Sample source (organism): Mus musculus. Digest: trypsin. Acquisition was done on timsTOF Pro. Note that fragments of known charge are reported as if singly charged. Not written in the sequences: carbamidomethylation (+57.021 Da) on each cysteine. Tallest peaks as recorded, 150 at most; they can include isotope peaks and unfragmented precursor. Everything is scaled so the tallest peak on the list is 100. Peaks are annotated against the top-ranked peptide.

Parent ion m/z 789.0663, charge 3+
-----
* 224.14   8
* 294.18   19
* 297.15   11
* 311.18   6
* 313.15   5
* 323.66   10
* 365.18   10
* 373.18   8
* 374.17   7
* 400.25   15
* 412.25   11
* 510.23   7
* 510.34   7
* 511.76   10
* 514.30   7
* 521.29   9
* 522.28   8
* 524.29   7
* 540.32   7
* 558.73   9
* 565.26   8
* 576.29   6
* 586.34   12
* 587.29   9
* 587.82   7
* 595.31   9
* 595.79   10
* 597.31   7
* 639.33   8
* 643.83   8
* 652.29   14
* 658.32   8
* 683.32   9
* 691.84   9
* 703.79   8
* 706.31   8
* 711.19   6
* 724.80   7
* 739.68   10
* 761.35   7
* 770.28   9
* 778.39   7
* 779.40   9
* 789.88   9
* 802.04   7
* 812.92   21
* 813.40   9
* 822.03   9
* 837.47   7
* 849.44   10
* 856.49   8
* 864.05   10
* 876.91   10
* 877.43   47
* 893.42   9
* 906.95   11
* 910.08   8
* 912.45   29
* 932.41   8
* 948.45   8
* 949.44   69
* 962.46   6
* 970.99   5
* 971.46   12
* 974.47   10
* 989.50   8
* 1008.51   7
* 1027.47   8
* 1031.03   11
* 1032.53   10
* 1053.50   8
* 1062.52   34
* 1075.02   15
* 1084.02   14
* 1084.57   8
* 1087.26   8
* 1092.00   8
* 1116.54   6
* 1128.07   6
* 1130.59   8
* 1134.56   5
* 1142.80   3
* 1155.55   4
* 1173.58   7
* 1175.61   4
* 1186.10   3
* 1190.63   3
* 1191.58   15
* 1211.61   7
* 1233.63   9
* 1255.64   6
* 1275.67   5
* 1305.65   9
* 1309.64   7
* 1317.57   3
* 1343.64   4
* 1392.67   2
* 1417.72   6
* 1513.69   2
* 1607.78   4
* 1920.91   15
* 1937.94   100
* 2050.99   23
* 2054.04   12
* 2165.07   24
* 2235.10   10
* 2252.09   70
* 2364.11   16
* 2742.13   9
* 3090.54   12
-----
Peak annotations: [(294.18, "y2"), (949.44, "y9"), (1062.52, "y10"), (1175.61, "y11"), (876.91, "y16^2+"), (912.45, "y17^2+"), (1937.94, "y18"), (2050.99, "y19"), (2165.07, "y20"), (2252.09, "y21"), (877.43, "b8"), (932.41, "y9-NH3"), (1343.64, "y13-NH3"), (1920.91, "y18-NH3"), (2235.10, "y21-NH3"), (297.15, "b3-H2O"), (524.29, "b5-H2O"), (595.31, "b6-H2O"), (1116.54, "b10-NH3"), (374.17, "int PEF"), (412.25, "int QGLL")]
Proposed sequence: ISNINAEIQQGLLGGNNSPEFK and a sodium ion in place of a proton (+21.982 Da), position not fixed by the fragments
Match confidence: 40%
Not ruled out: something else (confidence 60%)